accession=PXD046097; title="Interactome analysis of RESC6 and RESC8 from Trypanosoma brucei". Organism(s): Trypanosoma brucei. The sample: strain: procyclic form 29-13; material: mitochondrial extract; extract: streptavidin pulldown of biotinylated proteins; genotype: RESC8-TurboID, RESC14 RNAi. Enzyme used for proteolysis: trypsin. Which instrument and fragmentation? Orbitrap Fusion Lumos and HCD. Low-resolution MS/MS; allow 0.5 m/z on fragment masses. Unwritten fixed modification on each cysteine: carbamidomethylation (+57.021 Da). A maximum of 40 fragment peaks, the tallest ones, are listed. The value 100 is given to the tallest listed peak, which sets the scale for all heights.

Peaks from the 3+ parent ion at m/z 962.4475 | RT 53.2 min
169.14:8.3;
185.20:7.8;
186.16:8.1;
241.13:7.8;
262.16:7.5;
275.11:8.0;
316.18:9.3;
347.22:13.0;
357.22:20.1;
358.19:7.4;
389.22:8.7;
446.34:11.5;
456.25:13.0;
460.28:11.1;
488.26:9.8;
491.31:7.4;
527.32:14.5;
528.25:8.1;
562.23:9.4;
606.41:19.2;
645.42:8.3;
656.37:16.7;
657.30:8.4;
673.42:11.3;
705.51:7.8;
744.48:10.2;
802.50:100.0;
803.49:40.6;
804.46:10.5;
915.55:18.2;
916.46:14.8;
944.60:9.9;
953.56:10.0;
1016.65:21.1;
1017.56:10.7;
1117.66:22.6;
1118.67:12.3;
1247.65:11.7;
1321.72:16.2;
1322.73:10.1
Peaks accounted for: y3 +AEK = 347.22, y4 +V = 446.34, y5 +C = 606.41, y6 +V = 705.51, y7 +P = 802.50, y8 +L = 915.55, y9 +T = 1016.65, y10 +T = 1117.66, y12 +GF = 1321.72, b2 +GK = 186.16, b4 +NC = 460.28, b6 +NV = 673.42, b7 +A = 744.48, y11-NH3 = 1247.65, b2-NH3 = 169.14, b6-NH3 = 656.37, a6 = 645.42, b6-NH3 iso1 = 657.30, y7 iso1 = 803.49, y9 iso1 = 1017.56, y10 iso1 = 1118.67, y12 iso1 = 1322.73
Peptide matches:
#1 GKNCNVAGDNFEEEGFTTLPVCVAEK (99%)
Share of listed intensity explained: 68% | Bond coverage: 13 of 25 | Organism: Trypanosoma brucei